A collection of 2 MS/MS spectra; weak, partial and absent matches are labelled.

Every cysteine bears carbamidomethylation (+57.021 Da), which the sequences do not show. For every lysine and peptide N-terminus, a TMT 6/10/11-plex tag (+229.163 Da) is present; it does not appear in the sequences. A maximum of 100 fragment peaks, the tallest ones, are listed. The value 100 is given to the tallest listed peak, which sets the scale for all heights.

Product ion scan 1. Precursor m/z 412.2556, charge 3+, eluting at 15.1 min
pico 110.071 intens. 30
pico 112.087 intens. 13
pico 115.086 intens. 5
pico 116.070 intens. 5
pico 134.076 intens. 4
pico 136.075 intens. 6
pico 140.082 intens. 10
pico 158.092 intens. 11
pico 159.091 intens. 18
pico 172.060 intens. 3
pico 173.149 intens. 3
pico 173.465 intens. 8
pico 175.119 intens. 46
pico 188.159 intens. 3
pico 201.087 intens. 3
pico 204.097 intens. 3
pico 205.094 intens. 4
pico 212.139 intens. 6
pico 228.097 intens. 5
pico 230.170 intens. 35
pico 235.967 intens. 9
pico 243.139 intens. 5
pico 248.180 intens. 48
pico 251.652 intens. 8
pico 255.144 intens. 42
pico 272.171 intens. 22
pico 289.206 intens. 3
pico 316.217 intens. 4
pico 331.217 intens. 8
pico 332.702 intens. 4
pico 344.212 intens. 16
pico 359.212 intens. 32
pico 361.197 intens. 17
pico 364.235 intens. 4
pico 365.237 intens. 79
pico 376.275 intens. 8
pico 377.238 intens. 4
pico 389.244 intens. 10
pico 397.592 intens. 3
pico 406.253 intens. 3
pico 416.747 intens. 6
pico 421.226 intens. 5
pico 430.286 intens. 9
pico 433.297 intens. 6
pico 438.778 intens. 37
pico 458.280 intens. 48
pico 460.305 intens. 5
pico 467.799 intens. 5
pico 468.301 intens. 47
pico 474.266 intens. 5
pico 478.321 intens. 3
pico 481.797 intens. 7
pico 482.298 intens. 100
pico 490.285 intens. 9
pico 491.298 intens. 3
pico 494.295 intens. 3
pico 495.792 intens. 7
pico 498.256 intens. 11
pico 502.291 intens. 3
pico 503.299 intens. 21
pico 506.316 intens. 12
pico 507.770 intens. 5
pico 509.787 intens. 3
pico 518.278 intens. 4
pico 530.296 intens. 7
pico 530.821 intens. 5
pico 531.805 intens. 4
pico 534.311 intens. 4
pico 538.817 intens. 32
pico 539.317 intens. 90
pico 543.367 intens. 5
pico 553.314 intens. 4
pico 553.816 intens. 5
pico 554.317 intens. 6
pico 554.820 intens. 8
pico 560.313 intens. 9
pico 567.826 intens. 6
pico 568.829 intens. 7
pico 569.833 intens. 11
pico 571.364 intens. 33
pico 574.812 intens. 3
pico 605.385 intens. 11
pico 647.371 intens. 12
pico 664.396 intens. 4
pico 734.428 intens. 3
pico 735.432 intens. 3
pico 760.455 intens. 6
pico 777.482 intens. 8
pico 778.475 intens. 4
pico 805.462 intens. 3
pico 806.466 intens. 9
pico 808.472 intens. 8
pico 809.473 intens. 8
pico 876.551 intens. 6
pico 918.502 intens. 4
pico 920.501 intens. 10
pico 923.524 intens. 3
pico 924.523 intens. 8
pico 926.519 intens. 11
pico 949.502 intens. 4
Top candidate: IDISFRVR [70%]
Ion assignments:
m/z 458.280: b2
m/z 175.119: y1
m/z 230.170: whole tag
m/z 571.364: b3
m/z 112.087: immonium R-NH3
m/z 647.371: y5-NH3
m/z 158.092: y1-NH3
m/z 389.244: y6 2+
m/z 430.286: y3
m/z 777.482: y6
m/z 760.455: y6-NH3
m/z 543.367: a3
m/z 530.821: b7 2+
m/z 332.702: y5 2+
m/z 664.396: y5
m/z 406.253: precursor-H2O 3+
m/z 805.462: b5

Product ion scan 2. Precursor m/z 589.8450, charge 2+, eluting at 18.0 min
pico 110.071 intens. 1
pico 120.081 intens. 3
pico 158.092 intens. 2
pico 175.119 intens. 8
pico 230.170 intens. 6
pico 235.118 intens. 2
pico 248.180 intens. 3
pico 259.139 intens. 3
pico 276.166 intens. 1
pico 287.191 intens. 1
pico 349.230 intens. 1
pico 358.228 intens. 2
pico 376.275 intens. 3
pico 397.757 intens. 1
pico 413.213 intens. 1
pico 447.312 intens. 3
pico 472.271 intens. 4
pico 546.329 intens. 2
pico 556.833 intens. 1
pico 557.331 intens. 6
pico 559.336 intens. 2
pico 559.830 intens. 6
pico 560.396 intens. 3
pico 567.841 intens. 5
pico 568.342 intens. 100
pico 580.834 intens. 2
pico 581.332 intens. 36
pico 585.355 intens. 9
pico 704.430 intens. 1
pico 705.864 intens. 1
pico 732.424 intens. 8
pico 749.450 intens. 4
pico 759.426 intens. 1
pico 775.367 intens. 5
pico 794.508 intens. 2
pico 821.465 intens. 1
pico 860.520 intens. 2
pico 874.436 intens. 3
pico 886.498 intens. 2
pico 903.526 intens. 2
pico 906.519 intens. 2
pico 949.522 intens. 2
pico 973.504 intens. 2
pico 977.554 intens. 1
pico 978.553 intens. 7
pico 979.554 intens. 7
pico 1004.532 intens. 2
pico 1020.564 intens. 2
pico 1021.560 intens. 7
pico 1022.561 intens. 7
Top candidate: GANETTK [55%]
Ion assignments:
m/z 581.332: precursor-NH3 2+
m/z 230.170: whole tag
m/z 472.271: b3
m/z 376.275: y1
m/z 580.834: precursor-H2O 2+
m/z 358.228: b2
m/z 287.191: b1

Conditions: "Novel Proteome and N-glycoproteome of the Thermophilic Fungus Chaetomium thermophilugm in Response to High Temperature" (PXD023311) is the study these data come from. Sample: Thermochaetoides thermophila. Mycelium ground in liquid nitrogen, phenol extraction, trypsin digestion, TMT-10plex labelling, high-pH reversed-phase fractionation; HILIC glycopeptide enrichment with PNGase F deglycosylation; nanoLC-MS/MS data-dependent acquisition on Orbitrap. Cleaved with trypsin. MS/MS on Q Exactive Plus, fragmentation by HCD.